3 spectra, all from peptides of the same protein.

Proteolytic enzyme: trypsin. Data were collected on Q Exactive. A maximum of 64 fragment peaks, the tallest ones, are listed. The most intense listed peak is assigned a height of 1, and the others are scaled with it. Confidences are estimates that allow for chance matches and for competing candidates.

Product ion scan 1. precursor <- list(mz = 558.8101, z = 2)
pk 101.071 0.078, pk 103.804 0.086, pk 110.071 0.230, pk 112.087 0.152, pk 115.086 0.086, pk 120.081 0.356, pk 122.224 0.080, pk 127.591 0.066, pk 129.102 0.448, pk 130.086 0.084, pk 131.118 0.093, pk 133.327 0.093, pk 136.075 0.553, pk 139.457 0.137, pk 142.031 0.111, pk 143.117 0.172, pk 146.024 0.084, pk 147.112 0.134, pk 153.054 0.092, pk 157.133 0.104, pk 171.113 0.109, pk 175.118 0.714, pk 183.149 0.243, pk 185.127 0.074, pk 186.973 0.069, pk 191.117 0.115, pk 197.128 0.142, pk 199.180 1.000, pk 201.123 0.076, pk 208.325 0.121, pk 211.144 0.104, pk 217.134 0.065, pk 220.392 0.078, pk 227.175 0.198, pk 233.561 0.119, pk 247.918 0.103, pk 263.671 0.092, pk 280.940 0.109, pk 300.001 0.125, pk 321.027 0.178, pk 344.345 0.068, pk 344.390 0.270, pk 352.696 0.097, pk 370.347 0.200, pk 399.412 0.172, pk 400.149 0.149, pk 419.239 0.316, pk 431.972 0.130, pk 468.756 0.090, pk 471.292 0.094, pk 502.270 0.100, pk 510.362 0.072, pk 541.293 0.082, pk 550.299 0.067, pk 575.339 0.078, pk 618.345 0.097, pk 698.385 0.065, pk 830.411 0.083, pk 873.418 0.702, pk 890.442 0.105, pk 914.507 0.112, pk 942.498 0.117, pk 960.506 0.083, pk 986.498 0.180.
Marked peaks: y1+ +R 175.12, y3+ +PF 419.24, y4+ +R 575.34, y5++ +E 352.70, y7+ +GE 890.44, y8++ +L 502.27, b2+ +LL 227.18, b6+ 698.39, b8+ +PF 942.50, y7-NH3+ 873.42, y8-NH3+ 986.50, a2+ 199.18, a8+ 914.51, parent-NH3++ 550.30, R-NH3 immonium 112.09, F immonium 120.08
Proposed peptide: LLGEERPFR
P(correct): 0.99
Other candidates: none in contention

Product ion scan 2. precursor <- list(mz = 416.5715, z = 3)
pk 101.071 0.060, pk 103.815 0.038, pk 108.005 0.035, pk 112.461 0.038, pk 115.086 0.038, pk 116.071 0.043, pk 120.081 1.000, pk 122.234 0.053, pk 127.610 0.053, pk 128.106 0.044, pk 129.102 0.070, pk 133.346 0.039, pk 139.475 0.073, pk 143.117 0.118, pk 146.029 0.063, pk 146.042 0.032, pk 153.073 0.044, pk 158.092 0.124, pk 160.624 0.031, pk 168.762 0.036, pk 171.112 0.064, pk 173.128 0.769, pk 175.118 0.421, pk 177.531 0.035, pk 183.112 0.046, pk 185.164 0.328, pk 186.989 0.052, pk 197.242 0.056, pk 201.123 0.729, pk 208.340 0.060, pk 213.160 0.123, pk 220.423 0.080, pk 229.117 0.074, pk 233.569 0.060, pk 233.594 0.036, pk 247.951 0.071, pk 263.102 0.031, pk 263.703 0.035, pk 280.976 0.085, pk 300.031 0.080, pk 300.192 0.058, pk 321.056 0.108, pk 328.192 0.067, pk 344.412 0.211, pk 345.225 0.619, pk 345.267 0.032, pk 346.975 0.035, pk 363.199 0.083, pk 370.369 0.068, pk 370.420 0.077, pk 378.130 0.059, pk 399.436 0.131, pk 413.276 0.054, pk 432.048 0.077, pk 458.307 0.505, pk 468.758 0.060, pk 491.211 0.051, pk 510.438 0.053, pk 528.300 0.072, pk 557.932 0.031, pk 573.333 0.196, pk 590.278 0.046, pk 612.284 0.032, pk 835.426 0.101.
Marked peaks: y1+ +R 175.12, y3+ +GL 345.23, y4+ +I 458.31, y5+ +D 573.33, y7+ +DF 835.43, b2+ +TV 201.12, b3+ +V 300.19, b4+ +I 413.28, b5+ +D 528.30, y1-NH3+ 158.09, y3-NH3+ 328.19, b2-H2O+ 183.11, a2+ 173.13, internal-IG-CO 143.12, internal-IG 171.11, internal-VI-CO 185.16, internal-VI 213.16, internal-ID 229.12, internal-DF 263.10, internal-DFD 378.13, internal-IDFD 491.21, F immonium 120.08
Proposed peptide: TVVIDFDIGLR
P(correct): 0.99
Other candidates: none in contention

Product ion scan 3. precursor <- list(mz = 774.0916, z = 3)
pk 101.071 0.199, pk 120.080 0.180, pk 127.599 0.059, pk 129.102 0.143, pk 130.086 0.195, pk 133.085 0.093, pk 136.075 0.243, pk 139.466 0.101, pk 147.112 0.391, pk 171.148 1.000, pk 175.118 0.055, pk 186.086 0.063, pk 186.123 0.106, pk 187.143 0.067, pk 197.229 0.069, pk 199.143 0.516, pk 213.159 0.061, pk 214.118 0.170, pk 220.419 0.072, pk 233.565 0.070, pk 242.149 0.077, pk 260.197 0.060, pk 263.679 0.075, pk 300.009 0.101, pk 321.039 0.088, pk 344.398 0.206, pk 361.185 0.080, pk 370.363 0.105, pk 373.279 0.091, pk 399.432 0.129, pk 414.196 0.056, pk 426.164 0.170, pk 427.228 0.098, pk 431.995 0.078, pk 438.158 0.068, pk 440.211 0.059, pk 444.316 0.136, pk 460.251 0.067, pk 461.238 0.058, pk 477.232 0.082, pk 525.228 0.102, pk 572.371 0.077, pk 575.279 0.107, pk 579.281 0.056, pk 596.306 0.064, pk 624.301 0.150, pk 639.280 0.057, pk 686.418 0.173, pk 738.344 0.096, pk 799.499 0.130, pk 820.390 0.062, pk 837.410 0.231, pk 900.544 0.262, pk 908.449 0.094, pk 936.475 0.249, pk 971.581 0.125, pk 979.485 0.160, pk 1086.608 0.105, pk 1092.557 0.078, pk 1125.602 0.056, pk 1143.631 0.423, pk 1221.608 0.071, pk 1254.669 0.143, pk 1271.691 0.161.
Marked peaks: y1+ +K 147.11, y2+ +I 260.20, y3+ +L 373.28, y3++ 187.14, y4+ +A 444.32, y5+ +Q 572.37, y6+ +N 686.42, y7+ +L 799.50, y8+ +T 900.54, y9+ +A 971.58, y10+ +D 1086.61, y11+ +G 1143.63, y12+ +Q 1271.69, b2+ +VV 199.14, b4+ +YD 477.23, b5+ +F 624.30, b7+ +VN 837.41, b8+ +V 936.48, y1-H2O+ 129.10, y1-NH3+ 130.09, y12-NH3+ 1254.67, b7-NH3+ 820.39, a2+ 171.15, a5+ 596.31, internal-QG 186.09, internal-VN-CO 186.12, internal-VI 213.16, internal-VN 214.12, internal-IQ 242.15, internal-FVN 361.19, internal-IQGD 414.20, internal-YDF 426.16, internal-LNQA 427.23, internal-FVNV 460.25, internal-VYDF 525.23, Q immonium 101.07, F immonium 120.08, Y immonium 136.08
Proposed peptide: VVYDFVNVIQGDATLNQALIK
P(correct): 0.99
Other candidates: none in contention

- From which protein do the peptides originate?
  Septum site-determining protein MinD (minD, P0AEZ5, Escherichia coli).

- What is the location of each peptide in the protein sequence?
  TVVIDFDIGLR (34-44), VVYDFVNVIQGDATLNQALIK (56-76), LLGEERPFR (246-254).

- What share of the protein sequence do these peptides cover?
  Of the 270 residues in the protein, the peptides cover 41, or 15%.